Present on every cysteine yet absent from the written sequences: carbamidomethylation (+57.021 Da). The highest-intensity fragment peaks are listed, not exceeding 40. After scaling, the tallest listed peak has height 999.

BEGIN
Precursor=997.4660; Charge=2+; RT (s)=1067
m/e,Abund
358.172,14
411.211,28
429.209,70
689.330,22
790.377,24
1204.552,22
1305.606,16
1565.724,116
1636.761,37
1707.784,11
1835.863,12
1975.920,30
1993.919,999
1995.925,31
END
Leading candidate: TGQAAPYTGTSCSSTLTYK (90%)
Modifications: only the fixed ones
Chemical formula: C84H132N22O32S
Calculated monoisotopic mass: 1992.9099 Da
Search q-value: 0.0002
Cleavage: one end was not made by the enzyme
Stretches of unproven order: T1-G2, P6-Y7, G9-K19
Ion assignments: p (1993.919) | y14 (1565.724) | b5 (429.209) | y15 (1636.761) | b8 (790.377) | b7 (689.330) | y11 (1204.552) | y12 (1305.606) | b4 (358.172) | y17 (1835.863) | y16 (1707.784)

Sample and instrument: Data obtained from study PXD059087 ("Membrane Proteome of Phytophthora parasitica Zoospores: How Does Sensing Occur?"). The sample under study is from Phytophthora nicotianae. Recorded for this sample: material: zoospore cell body membrane fraction; time: zoospore stage; medium: V8 liquid medium, then 2% water agar for 7 days, zoospores released in water; extract: membrane-enriched (Mem-PER), SDS-PAGE gel band in-gel tryptic digest. Cleavage enzyme: trypsin. Spectra from timsTOF Pro.